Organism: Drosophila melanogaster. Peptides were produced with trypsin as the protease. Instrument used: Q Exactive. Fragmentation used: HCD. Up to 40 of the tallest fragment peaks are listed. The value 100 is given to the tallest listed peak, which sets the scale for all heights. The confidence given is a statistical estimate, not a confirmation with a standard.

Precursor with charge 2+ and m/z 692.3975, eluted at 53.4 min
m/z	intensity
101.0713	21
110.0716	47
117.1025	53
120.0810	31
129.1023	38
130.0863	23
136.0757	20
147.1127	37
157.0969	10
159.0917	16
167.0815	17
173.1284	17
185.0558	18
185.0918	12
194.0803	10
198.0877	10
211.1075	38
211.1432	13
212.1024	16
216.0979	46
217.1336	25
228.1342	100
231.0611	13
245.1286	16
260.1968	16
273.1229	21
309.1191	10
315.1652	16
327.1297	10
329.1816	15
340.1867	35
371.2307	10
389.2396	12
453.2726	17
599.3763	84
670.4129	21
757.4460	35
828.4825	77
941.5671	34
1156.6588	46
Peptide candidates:
1. VQSQIASAPLELK | 99%
Modified residues: none
Calculated monoisotopic mass: 1382.7769 Da
Precursor mass error: +2.5 ppm
Cleavages seen: 10 of 12
Protein match: Nucleolar MIF4G domain-containing protein 1 homolog (CG9004, Q9W020)
Position in protein: 522-534
Order taken from the database: V1-Q2, P9-L10
Fragment annotation: [(147.1127, "y1"), (260.1968, "y2"), (389.2396, "y3"), (599.3763, "y5"), (670.4129, "y6"), (757.4460, "y7"), (828.4825, "y8"), (941.5671, "y9"), (1156.6588, "y11"), (228.1342, "b2"), (315.1652, "b3"), (129.1023, "y1-H2O"), (130.0863, "y1-NH3"), (371.2307, "y3-H2O"), (211.1075, "b2-NH3"), (198.0877, "internal-QS-H2O"), (211.1432, "internal-PL"), (216.0979, "internal-QS"), (329.1816, "internal-SQI"), (340.1867, "internal-PLE"), (453.2726, "internal-PLEL"), (101.0713, "immonium Q")]